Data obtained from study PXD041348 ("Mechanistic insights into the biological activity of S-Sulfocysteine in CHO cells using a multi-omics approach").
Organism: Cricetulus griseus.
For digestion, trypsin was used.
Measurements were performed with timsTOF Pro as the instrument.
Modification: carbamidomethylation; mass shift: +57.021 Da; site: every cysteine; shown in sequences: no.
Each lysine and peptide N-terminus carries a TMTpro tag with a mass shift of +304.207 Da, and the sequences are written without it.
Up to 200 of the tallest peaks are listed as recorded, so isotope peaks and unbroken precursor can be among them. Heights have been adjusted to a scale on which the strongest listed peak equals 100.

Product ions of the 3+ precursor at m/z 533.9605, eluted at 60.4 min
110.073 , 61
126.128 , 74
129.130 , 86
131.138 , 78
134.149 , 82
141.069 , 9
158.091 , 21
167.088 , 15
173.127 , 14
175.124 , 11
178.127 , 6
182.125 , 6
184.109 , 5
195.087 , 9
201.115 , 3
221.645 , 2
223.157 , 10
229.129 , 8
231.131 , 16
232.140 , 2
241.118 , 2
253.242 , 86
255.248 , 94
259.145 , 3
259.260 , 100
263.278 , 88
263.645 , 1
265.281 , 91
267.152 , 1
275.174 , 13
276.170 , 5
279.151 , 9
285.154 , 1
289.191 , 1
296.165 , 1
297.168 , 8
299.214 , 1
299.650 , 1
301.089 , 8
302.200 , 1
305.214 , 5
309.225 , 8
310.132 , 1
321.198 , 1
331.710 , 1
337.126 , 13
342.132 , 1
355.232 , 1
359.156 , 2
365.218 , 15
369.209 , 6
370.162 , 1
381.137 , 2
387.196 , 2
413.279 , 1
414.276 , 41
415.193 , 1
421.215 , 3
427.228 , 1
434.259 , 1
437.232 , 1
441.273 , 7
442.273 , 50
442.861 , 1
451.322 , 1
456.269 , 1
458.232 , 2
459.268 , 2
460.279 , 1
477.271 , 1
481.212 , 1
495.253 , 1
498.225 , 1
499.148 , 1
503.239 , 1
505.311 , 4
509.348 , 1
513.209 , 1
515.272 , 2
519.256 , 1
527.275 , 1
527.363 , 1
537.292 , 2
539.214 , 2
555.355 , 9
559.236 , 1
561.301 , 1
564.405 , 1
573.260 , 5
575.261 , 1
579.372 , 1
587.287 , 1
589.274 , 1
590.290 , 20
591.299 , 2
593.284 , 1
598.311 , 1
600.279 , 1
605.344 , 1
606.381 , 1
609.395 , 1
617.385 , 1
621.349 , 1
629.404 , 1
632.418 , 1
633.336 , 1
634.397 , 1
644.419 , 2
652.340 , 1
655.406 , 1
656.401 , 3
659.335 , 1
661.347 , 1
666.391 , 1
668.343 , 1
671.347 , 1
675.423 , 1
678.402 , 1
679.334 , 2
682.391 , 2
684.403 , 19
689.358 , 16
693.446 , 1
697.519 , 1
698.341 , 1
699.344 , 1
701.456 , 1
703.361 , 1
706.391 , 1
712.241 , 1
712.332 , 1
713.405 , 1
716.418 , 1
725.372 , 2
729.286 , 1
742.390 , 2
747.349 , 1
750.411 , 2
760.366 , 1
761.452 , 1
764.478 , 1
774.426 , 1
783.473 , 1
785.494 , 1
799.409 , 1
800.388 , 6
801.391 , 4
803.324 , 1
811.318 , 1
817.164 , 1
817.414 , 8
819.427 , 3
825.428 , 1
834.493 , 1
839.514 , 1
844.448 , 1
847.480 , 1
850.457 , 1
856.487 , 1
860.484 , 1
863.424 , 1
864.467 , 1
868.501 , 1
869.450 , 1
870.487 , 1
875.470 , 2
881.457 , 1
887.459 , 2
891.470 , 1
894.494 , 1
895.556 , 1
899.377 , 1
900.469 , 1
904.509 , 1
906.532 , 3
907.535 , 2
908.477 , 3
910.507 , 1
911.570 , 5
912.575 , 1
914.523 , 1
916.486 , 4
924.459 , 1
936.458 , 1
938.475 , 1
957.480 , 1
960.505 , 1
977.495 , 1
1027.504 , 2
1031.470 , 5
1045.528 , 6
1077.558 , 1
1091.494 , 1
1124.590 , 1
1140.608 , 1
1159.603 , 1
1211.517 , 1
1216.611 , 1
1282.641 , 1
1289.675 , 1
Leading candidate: HIEVQVGQETR, probability 0.99
Chemical formula: C62[13C]7H115N19[15N]2O22; Calculated mass: 1598.8701 Da; Intensity explained: 43%; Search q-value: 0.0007; Measured neutral mass: 1598.860 Da; Residues whose order the peaks leave open: G7-E9, T10-R11
Fragment annotation: y2 (276.170), y5 (590.290), y6 (689.358), y7 (817.414), y8 (916.486), y9 (1045.528), b1 (442.273), b1^2 (221.645), b2 (555.355), b3 (684.403), b4 (783.473), b5^2 (456.269), y1-NH3 (158.091), y2-NH3 (259.145), y3-H2O (387.196), y5-NH3 (573.260), y6-H2O (671.347), y7-H2O (799.409), y7-NH3 (800.388), y9-H2O (1027.504), y10-H2O (1140.608), b3-H2O (666.391), b5-NH3 (894.494), a1 (414.276), a2 (527.363), a3 (656.401), internal QVG (285.154), internal QET (359.156), H immonium (110.073), intact tag (305.214), tag reporter (126.128), tag reporter (129.130), tag reporter (131.138), tag reporter (134.149), y5 iso1 (591.299), y7-NH3 iso1 (801.391)